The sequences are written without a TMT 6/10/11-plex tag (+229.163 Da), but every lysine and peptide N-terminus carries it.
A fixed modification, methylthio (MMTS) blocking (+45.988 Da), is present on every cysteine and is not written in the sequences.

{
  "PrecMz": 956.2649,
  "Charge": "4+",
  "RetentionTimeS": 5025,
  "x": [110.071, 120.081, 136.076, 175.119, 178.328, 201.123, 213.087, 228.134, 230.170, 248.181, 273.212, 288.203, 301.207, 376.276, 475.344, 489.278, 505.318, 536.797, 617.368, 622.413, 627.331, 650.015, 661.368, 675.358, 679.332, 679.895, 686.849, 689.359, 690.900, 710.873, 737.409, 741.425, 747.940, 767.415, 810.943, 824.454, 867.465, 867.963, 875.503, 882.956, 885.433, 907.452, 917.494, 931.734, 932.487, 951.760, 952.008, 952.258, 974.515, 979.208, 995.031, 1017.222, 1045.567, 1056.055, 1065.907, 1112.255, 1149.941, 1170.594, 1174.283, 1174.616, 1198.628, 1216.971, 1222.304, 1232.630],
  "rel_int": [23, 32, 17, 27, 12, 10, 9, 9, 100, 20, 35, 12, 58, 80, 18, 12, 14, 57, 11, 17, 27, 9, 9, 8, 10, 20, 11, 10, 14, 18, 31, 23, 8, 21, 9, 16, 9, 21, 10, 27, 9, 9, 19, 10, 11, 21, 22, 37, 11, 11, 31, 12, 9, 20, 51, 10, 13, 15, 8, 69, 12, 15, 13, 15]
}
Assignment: APNDFNLKDFNVGGYIQAVLDRNLAENISR - fairly confident, 90%
Modifications: only the fixed ones | Theoretical neutral mass: 3821.0266 Da | Error: +1.0 ppm | Matched intensity: 60% | Backbone bonds with an ion: 14 of 29 | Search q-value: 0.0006 | Measured neutral mass: 3821.030 Da | Residues the ladder does not order: P2-D4, F5-K8, I16-D21, R22-L24, A25-E26, I28-S29
Peak labels: imm F 120.081, imm Y 136.076, y1 175.119, int. IS 201.123, int. NL 228.134, cleaved tag 230.170, a1 273.212, b1 301.207, y4 489.278, y9^2 536.797, b4 627.331, b8^2 679.895, y6 689.359, b9^2 737.409, b10^2 810.943, b11^2 867.963, b12^2 917.494, precursor-18^4 951.760, precursor-17^4 952.008, precursor-17^4 M+1 952.258, b14^2 974.515, y18^2 995.031, b15^2 1056.055, y26^3 1065.907, b27^3 1149.941, y10-17 1170.594, y29^3 1174.616, y22^2 1232.630

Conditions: organism=Mus musculus. Conditions of this sample: strain: C57BL/6J; material: quadriceps muscle; extract: TiO2 phosphopeptide enrichment (acetyl-lysine flow-through); sex: male; mixed groups: young, aged, aged + Corylin, pooled reference. Cleaved with trypsin. For these measurements the instrument was Orbitrap Fusion Lumos.